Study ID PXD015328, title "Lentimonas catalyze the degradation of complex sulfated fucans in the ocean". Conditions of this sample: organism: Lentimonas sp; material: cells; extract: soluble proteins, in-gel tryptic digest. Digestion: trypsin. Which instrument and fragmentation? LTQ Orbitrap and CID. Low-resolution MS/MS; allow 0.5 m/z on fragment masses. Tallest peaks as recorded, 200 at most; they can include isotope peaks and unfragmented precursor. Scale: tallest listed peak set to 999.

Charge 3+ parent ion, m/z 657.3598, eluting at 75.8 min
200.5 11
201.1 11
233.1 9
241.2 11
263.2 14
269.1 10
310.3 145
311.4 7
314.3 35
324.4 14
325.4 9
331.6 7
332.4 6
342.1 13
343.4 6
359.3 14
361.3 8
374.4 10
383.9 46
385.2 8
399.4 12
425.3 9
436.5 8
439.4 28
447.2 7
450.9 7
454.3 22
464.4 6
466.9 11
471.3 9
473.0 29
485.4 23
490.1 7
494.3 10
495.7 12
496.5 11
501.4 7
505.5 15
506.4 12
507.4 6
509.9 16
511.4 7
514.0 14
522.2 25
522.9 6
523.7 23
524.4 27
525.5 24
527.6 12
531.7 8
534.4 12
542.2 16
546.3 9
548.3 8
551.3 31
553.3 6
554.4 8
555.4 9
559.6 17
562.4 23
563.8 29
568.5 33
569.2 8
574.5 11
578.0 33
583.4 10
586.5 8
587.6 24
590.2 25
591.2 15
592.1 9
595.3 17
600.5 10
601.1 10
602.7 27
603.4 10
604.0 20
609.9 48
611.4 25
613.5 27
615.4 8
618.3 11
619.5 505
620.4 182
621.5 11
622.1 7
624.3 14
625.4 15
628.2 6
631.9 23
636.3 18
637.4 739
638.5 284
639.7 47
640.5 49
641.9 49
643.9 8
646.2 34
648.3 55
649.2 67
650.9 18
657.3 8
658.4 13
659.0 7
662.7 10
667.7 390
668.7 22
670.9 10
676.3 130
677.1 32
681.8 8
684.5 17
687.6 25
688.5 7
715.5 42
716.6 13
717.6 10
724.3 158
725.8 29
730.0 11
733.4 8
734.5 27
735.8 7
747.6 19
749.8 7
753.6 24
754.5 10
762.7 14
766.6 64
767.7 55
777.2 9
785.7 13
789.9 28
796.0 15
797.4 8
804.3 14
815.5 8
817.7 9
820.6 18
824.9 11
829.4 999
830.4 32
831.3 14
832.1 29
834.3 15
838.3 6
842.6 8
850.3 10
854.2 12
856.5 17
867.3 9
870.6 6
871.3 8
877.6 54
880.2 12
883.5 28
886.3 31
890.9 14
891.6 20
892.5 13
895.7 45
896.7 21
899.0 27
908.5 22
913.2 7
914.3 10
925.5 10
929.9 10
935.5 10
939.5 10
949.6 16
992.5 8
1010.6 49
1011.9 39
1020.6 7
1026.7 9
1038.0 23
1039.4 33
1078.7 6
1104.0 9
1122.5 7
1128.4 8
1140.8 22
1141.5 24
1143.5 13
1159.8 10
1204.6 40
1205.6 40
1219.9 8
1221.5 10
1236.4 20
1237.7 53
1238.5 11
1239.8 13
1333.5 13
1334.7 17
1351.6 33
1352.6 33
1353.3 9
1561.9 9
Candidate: SLLPILPPEDEFPYAIR
Probability correct: 0.99
Runners-up: none found
Theoretical neutral mass: 1969.0561 Da; Precursor error: +0.8 ppm; Backbone bonds with an ion: 9 of 16; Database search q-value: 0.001; Precursor neutral mass: 1969.058 Da
Marked peaks: 522.2 y4, 619.5 y5, 310.3 y5++, 766.6 y6, 383.9 y6++, 895.7 y7, 1010.6 y8, 724.3 y12++, 829.4 y14++, 314.3 b3, 524.4 b5, 637.4 b6, 734.5 b7, 1204.6 b11, 676.3 b12++, 667.7 y11++ or b12-H2O++, 620.4 y5 13C, 638.5 b6 13C, 896.7 y7 13C